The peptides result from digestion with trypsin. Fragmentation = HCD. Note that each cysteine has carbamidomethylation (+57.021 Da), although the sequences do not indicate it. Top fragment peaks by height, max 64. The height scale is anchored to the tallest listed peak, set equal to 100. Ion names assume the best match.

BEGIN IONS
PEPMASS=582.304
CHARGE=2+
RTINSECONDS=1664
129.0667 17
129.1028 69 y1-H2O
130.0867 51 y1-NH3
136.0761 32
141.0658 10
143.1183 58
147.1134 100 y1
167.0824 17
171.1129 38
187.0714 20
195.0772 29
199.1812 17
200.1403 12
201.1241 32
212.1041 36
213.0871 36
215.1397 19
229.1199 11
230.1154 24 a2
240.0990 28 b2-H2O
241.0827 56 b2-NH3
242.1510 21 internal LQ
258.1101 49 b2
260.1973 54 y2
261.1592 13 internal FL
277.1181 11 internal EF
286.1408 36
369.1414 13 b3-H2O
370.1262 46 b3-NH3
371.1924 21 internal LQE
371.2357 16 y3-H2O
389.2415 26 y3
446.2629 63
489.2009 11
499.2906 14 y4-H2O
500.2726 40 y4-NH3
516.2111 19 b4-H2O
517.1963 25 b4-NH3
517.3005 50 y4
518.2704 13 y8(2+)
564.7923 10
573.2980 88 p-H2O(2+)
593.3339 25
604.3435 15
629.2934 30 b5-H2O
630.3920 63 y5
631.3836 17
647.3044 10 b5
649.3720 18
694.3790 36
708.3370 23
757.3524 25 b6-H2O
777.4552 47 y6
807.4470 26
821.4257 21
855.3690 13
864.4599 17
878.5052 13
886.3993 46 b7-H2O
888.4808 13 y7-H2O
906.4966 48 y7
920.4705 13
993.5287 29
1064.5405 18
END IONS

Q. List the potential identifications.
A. QEEFLQEIK
Conf.: very high, 99%

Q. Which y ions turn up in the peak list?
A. y1, y2, y3, y4, y5, y6, y7 and y8.

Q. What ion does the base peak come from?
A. m/z 147.1134 is assigned as y1, that is, the last residue (K), charge 1+.